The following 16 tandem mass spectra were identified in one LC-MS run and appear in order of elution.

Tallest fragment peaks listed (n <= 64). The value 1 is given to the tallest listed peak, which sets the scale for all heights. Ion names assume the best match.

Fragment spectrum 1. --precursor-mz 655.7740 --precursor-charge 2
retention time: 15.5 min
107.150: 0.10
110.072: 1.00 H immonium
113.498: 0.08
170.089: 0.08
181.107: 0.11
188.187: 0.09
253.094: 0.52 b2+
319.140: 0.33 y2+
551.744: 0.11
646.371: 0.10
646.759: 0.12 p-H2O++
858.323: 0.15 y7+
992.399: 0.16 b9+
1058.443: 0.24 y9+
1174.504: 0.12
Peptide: HDSISEEGHHY
Certainty: 0.90
Not ruled out: none in contention
Elemental formula: C55H75N17O21; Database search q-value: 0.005; Precursor neutral mass: 1309.533 Da

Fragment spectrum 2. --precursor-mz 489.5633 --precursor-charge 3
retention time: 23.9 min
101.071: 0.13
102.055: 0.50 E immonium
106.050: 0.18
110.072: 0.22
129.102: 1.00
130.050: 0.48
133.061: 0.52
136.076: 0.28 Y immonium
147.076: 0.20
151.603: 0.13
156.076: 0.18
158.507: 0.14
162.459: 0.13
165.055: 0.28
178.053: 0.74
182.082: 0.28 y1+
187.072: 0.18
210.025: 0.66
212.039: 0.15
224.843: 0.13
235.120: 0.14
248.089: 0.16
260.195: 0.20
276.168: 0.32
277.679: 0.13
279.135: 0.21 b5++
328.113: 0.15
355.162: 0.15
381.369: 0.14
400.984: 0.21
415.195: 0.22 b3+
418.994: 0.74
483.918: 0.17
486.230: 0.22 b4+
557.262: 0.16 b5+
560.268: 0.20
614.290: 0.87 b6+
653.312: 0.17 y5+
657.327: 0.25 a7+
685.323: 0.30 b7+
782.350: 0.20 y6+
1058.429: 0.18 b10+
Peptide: REEAAGAEDEKVY
Certainty: 0.99
Not ruled out: none in contention
Elemental formula: C61H95N17O25; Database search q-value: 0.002; Precursor neutral mass: 1465.668 Da

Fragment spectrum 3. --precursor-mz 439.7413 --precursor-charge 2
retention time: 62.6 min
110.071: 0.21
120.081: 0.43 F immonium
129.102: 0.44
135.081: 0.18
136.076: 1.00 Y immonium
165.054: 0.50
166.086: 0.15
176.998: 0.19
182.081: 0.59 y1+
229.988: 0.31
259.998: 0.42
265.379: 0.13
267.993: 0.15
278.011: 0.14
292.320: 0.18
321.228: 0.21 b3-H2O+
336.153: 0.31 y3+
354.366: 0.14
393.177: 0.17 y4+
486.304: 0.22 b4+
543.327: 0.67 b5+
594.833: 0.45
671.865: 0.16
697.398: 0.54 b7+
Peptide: KPLFGPGY
Certainty: 0.90
Not ruled out: none in contention
Elemental formula: C44H63N9O10; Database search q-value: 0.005; Precursor neutral mass: 877.468 Da

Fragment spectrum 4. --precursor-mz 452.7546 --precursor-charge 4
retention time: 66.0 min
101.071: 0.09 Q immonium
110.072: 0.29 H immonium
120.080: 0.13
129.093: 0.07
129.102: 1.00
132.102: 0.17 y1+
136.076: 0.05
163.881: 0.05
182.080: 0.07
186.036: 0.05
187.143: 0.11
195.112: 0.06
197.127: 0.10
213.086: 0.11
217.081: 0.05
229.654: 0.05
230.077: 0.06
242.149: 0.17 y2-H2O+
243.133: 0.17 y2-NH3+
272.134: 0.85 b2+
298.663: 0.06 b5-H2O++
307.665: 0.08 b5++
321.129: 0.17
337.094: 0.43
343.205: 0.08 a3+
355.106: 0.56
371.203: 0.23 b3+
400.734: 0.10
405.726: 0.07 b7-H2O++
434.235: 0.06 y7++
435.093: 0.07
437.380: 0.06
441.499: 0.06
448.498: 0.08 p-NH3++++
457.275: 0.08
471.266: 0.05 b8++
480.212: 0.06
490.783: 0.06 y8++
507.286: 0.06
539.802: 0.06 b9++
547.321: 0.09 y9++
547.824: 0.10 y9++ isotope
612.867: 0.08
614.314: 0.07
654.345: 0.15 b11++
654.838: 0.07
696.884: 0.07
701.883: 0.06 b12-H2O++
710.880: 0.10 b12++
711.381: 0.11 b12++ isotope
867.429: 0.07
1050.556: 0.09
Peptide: RDVKDTILHDNLKQL
Certainty: 0.99
Not ruled out: none in contention
Elemental formula: C78H134N24O25; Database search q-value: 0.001; Precursor neutral mass: 1806.989 Da

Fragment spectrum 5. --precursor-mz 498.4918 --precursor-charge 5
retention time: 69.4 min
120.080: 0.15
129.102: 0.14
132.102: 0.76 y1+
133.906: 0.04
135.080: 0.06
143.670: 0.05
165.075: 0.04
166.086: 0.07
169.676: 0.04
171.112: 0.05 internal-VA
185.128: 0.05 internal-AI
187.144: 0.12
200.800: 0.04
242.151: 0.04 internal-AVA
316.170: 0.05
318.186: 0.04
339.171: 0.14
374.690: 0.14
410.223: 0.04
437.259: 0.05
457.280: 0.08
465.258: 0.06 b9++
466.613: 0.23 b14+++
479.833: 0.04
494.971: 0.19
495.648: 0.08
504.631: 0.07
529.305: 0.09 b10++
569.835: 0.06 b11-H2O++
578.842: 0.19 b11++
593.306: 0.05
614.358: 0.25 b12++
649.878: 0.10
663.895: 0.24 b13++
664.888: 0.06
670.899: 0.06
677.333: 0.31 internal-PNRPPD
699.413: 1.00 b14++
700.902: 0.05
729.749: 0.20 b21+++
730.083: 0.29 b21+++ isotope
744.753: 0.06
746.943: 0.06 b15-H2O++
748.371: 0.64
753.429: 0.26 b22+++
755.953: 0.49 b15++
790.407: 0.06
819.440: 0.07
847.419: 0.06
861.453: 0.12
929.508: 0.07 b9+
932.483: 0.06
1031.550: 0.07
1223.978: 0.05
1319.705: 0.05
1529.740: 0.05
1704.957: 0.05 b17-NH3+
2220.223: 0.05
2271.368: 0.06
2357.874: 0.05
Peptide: GGKRTSDKVKVAVAIPNRPPDAVL
Certainty: 0.90
Not ruled out: none in contention
Elemental formula: C109H190N34O32; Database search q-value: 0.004; Precursor neutral mass: 2487.423 Da

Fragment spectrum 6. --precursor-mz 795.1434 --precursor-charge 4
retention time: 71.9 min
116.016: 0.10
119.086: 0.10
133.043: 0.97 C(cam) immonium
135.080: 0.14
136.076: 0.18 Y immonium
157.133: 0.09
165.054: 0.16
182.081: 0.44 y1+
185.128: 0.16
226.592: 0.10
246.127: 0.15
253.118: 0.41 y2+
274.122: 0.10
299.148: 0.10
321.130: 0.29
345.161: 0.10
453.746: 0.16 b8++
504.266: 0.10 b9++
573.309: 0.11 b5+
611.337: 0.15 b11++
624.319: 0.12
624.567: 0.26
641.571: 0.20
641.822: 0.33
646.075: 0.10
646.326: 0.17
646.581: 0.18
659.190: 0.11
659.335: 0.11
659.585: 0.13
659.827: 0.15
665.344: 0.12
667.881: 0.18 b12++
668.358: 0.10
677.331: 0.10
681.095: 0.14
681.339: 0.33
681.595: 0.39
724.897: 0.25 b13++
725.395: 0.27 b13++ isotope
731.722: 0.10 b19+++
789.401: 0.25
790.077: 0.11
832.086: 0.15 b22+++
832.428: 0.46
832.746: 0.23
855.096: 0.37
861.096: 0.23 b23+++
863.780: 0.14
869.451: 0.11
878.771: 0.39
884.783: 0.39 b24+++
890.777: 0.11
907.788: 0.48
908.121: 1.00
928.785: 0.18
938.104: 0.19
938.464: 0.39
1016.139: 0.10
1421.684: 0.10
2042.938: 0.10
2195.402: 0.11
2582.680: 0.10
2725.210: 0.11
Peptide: SRNSKPVHTTILNPHIHLM[Oxidation]GDESAC[Carbamidomethyl]IAY
Certainty: 0.90
Not ruled out: none in contention
Elemental formula: C136H217N41O43S2; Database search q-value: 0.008; Precursor neutral mass: 3176.544 Da

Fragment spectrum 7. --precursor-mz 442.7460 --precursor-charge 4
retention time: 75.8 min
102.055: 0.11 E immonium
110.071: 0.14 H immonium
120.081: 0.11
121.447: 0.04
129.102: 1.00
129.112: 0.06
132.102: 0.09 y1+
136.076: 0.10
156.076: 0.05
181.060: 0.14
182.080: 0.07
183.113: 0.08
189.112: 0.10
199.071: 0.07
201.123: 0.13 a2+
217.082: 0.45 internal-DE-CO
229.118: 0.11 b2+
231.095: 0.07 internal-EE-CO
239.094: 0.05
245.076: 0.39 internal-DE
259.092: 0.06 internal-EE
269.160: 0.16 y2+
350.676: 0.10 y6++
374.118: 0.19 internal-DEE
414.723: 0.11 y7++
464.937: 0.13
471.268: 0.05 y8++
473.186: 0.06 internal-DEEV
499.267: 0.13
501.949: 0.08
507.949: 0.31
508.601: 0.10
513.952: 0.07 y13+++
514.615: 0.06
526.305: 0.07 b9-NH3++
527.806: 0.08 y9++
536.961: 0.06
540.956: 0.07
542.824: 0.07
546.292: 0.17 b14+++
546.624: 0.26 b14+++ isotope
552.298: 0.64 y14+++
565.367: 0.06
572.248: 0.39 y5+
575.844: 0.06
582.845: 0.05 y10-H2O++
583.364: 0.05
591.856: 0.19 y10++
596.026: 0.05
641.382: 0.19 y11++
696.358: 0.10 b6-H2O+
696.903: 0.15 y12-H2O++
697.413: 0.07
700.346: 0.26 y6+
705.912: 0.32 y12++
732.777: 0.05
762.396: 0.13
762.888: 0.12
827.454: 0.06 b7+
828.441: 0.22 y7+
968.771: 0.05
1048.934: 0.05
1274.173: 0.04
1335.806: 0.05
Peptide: LDEEVKLIKKMGDHL
Certainty: 0.99
Not ruled out: none in contention
Elemental formula: C78H134N20O24S; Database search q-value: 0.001; Precursor neutral mass: 1766.955 Da

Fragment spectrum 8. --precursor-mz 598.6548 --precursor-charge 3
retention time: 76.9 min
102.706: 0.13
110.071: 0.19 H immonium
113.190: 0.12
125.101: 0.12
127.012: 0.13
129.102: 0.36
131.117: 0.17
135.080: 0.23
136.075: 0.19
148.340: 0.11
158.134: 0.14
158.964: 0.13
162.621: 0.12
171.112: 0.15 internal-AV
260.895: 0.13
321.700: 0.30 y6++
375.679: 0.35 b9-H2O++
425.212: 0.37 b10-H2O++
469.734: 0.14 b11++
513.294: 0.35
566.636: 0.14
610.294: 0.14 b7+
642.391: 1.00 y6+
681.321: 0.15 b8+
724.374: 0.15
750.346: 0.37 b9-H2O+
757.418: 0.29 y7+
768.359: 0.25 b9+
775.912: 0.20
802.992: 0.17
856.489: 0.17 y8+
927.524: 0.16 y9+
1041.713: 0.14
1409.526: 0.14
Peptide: HGTGSAVASVAVDPSGRLL
Certainty: 0.90
Not ruled out: none in contention
Elemental formula: C76H128N24O26; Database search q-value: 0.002; Precursor neutral mass: 1792.943 Da

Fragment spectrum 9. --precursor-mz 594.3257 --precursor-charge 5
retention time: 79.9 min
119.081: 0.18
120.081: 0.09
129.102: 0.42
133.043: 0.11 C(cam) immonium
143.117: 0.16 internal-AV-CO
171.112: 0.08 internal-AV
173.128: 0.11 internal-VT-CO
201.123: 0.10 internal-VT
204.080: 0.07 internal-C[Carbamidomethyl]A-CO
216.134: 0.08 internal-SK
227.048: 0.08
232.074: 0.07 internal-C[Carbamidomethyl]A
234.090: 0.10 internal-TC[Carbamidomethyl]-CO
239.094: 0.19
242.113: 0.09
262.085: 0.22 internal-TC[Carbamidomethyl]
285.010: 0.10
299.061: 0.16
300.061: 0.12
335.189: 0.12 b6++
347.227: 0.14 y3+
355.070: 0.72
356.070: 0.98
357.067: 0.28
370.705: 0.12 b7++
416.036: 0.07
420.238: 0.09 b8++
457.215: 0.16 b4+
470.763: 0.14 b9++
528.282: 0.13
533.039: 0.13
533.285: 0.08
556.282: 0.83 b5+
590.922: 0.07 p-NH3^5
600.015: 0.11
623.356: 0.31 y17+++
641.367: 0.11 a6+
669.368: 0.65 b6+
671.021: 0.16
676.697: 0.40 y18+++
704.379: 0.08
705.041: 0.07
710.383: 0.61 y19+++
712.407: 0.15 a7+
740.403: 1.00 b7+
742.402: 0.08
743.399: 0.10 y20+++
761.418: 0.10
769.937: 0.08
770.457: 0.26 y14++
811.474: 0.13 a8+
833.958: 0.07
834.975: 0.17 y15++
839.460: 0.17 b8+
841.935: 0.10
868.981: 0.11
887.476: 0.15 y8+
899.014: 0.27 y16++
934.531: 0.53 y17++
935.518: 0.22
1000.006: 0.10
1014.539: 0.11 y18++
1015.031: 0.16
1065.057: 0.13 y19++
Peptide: RQDGVLAVTC[Carbamidomethyl]AQEGVIRVKPQVSESKL
Certainty: 0.90
Not ruled out: none in contention
Elemental formula: C126H219N39O41S; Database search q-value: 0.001; Precursor neutral mass: 2966.592 Da

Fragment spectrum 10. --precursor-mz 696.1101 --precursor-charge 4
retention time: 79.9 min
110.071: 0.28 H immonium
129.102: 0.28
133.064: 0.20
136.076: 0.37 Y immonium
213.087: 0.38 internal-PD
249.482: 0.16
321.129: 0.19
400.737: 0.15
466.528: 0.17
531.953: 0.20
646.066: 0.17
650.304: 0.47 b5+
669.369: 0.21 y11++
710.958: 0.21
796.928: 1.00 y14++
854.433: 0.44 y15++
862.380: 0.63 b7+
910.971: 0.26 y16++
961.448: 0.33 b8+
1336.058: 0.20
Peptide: RVC[Carbamidomethyl]AYPDVIDPSAHETPKQPVVRF
Certainty: 0.90
Not ruled out: none in contention
Elemental formula: C124H193N35O36S; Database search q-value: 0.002; Precursor neutral mass: 2780.411 Da

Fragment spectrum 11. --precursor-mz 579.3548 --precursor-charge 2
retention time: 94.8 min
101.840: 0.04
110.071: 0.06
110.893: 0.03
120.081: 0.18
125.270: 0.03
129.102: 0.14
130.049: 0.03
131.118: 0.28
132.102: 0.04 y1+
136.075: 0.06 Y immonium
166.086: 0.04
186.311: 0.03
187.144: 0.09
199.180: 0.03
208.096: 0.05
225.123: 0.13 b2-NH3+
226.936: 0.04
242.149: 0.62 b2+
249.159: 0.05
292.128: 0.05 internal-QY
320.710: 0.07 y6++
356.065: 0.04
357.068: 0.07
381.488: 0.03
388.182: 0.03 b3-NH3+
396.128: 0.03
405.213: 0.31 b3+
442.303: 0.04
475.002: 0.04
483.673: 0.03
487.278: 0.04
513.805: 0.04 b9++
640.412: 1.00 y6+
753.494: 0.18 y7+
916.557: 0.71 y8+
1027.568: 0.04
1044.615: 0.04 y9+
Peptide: LQYLPAIRAL
Certainty: 0.99
Not ruled out: none in contention
Elemental formula: C55H92N14O13; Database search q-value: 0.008; Precursor neutral mass: 1156.695 Da

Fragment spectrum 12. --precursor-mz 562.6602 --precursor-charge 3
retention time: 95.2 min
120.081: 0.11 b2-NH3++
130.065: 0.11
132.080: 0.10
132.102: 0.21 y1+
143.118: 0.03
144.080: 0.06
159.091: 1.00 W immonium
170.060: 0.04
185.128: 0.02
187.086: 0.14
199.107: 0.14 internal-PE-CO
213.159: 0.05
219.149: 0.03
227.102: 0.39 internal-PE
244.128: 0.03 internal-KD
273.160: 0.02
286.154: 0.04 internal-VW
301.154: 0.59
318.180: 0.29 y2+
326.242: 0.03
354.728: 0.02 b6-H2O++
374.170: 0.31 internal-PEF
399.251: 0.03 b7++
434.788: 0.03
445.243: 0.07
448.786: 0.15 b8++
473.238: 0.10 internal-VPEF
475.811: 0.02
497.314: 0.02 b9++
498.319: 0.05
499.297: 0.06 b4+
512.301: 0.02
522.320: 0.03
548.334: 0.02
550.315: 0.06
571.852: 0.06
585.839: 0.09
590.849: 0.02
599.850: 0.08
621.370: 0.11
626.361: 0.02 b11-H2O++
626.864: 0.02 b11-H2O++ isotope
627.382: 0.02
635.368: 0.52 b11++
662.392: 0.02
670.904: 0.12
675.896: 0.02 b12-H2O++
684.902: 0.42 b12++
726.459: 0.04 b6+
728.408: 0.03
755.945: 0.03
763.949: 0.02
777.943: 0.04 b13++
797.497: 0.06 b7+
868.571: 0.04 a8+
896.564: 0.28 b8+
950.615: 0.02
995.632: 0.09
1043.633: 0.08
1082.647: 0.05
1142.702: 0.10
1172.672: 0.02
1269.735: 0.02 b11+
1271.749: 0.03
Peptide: RVKDKVAVPEFVWL
Certainty: 0.99
Not ruled out: none in contention
Elemental formula: C81H128N20O19; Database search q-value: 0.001; Precursor neutral mass: 1684.959 Da

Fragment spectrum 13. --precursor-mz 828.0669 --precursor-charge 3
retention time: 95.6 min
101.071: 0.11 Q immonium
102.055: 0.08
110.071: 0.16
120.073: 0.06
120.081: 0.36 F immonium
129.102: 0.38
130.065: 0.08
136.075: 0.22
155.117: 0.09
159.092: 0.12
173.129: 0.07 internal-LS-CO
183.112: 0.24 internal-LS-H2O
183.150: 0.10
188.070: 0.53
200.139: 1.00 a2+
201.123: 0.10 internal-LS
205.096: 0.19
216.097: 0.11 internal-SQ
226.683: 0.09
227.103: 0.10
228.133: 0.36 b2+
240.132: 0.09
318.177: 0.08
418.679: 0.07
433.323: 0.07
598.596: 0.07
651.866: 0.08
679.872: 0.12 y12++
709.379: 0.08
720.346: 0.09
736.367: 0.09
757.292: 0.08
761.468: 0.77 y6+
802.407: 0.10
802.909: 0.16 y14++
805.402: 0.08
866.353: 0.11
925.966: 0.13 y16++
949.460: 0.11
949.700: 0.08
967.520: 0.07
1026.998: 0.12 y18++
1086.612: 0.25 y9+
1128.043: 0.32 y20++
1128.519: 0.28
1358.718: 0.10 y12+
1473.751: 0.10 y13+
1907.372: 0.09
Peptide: NLSDSDFVMDGSQPLDPRKTIF
Certainty: 0.90
Not ruled out: none in contention
Elemental formula: C108H168N28O37S; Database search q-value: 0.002; Precursor neutral mass: 2481.179 Da

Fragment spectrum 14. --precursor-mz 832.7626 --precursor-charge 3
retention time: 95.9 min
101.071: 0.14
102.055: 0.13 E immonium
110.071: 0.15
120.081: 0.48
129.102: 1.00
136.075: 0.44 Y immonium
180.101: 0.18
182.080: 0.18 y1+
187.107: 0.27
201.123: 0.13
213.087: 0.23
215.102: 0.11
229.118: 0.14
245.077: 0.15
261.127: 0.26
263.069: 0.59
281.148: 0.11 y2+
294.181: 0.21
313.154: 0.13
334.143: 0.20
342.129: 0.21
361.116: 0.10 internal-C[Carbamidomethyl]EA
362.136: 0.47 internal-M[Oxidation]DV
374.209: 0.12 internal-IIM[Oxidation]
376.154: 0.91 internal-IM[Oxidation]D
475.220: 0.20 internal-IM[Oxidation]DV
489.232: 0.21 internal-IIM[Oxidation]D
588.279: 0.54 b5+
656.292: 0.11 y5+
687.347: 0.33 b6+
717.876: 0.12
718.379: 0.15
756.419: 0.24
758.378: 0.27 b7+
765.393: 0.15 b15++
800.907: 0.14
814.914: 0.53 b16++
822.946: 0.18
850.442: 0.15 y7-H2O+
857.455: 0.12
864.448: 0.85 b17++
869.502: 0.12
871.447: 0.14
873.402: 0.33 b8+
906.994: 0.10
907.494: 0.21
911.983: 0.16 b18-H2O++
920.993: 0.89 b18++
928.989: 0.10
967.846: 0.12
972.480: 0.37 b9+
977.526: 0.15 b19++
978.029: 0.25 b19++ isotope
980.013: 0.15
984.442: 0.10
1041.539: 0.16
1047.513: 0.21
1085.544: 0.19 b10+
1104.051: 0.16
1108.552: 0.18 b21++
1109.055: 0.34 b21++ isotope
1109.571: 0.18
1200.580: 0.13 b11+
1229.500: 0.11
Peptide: KC[Carbamidomethyl]EAVVADVLDKGSGVVIIM[Oxidation]DVY
Certainty: 0.99
Not ruled out: none in contention
Elemental formula: C109H182N26O36S2; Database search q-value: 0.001; Precursor neutral mass: 2495.266 Da

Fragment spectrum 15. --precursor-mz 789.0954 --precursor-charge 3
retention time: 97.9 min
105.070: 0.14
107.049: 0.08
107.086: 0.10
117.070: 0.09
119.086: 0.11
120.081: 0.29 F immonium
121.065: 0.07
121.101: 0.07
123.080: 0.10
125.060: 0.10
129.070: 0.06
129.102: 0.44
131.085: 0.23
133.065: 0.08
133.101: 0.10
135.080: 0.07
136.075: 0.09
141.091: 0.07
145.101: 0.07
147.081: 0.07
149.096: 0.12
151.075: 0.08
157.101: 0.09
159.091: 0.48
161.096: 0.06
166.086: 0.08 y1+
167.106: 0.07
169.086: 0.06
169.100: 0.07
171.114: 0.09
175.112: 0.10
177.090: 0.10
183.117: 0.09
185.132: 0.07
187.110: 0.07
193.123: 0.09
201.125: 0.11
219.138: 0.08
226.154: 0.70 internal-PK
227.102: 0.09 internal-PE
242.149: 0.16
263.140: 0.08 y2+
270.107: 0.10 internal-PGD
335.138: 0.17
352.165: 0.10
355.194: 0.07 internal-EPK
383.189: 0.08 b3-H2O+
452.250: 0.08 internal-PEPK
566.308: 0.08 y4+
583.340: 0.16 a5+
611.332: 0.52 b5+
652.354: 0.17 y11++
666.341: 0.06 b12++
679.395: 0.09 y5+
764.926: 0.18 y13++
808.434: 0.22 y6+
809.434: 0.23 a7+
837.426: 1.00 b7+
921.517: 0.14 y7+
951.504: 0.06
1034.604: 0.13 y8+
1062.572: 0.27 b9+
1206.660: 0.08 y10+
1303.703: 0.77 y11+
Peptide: [Acetyl]-MRAPIPEPKPGDLIEIFRPF
Certainty: 0.99
Not ruled out: none in contention
Elemental formula: C111H173N27O28S; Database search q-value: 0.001; Precursor neutral mass: 2364.264 Da

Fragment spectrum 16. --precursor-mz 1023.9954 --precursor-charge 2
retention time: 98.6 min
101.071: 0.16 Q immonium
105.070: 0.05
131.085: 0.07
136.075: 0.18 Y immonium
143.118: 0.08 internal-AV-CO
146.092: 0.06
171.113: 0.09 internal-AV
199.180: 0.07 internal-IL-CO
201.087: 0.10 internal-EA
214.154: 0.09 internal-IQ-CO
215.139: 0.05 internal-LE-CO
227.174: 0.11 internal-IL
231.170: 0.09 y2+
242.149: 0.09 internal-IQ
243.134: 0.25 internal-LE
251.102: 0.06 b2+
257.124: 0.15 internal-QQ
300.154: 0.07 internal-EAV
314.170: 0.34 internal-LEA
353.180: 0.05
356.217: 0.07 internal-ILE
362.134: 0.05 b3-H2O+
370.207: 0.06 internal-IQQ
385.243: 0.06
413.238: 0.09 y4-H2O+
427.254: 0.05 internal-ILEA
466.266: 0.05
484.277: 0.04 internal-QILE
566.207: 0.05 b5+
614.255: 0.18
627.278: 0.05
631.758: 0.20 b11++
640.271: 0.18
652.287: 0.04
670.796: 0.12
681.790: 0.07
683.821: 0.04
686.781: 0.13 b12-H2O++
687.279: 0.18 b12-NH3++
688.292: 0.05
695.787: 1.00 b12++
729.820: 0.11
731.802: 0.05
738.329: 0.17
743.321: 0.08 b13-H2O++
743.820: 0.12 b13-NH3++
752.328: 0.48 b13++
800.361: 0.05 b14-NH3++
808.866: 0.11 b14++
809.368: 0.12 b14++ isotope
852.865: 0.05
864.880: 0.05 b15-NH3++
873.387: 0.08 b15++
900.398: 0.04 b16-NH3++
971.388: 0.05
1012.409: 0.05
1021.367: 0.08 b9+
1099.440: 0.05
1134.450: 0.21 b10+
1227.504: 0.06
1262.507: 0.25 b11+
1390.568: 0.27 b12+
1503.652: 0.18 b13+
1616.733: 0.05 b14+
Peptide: YSEADASHC[Carbamidomethyl]IQQILEAVL
Certainty: 0.99
Not ruled out: none in contention
Elemental formula: C88H139N23O31S; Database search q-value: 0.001; Precursor neutral mass: 2045.976 Da

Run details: The origin of the sample is Homo sapiens. Sarkosyl-insoluble filaments were extracted from cortex of individuals with FTLD-TDP Type C and analysed by chymotryptic peptide mass spectrometry. The aim was to identify the proteins that make up the filaments, including ANXA11 together with TDP-43. Runs are STAGE-tip peptide fractions from two individuals. Conditions of this sample: material: prefrontal cortex, sarkosyl-insoluble filament extract; clinical group: FTLD-TDP type C; extract: sarkosyl-insoluble, chymotrypsin digest; fraction: 5. Proteins were subjected to digestion with chymotrypsin. Setup: Q Exactive Plus, HCD.